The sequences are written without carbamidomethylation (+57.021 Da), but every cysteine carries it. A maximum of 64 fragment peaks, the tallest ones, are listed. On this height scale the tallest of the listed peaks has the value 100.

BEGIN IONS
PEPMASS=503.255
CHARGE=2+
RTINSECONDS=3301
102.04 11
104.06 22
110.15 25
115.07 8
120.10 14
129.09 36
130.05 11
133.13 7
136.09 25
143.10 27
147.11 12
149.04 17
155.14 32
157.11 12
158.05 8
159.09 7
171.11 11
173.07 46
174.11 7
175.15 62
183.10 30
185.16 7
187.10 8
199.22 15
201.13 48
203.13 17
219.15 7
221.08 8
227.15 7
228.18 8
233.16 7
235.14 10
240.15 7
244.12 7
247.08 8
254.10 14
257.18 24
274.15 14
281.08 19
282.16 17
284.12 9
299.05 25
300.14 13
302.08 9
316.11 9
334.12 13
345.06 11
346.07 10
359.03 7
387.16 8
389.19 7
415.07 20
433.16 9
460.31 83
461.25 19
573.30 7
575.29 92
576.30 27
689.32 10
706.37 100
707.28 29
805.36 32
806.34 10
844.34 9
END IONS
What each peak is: a1+ = 102.04; M immonium = 104.06; y1-H2O+ = 157.11; a2+ = 173.07; y1+ = 175.15; b2-H2O+ = 183.10; b2+ = 201.13; y2-NH3+ = 257.18; y2+ = 274.15; b3+ = 300.14; y4+ = 460.31; y4+ iso1 = 461.25; y5+ = 575.29; y5+ iso1 = 576.30; y6-NH3+ = 689.32; y6+ = 706.37; y6+ iso1 = 707.28; y7+ = 805.36; y7+ iso1 = 806.34
Likeliest peptide: EAVMDSVVR [confident]
Mods: none
Elemental formula: C41H72N12O15S
Monoisotopic mass: 1004.4961 Da
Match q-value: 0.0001
Source protein: Probable phosphoribulokinase (prkB, P0AEX5)
Protein positions: 177-185
Protein's organism: Escherichia coli
Measured neutral mass: 1004.495 Da
Order not shown by the fragments: E1-A2, S6-V7

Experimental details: Sample: Escherichia coli. Recorded for this sample: material: cells. Enzyme used for proteolysis: trypsin. Instrument for these spectra: Orbitrap Fusion Lumos. The fragment scans are low resolution (about ±0.5 m/z).